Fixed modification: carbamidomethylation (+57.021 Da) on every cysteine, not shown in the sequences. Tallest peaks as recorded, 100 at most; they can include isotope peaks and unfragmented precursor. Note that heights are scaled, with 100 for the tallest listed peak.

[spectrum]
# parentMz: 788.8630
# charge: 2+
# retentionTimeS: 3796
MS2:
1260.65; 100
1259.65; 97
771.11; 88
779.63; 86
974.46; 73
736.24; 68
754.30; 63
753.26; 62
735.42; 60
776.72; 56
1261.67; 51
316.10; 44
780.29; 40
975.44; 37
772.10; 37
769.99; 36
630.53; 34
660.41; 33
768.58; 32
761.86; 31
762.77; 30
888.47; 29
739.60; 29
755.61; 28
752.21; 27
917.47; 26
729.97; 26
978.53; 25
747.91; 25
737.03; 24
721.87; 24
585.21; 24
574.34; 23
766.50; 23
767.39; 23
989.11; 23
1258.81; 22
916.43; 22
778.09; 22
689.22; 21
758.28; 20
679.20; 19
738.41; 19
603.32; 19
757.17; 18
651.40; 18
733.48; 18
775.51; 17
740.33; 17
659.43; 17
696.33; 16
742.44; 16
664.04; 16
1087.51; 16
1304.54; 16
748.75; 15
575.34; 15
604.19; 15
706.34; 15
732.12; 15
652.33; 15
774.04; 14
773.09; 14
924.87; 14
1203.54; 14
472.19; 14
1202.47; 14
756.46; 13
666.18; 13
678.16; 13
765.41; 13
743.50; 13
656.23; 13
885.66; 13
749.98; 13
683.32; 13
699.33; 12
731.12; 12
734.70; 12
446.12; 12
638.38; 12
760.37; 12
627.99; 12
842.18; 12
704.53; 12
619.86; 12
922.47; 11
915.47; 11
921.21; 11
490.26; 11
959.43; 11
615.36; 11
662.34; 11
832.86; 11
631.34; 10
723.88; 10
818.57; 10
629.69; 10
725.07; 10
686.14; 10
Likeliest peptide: SWTDIGDLDEAAAGR - 99%
PTMs: none | Backbone bonds with an ion: 8 of 14 | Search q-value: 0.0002 | Order taken from the database: S1-T3, E10-A11, A12-R15
Ion assignments:
  472.19 b4-H2O
  490.26 b4
  574.34 y6
  585.21 b5-H2O
  603.32 b5
  660.41 b6
  689.22 y7
  775.51 b7
  779.63 p-H2O++
  888.47 b8
  917.47 y9
  974.46 y10
  975.44 y10 iso1
  1087.51 y11
  1202.47 y12
  1203.54 b11

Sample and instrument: Digestion was done with trypsin. The method of fragmentation was CID. The fragment scans are low resolution (about ±0.5 m/z).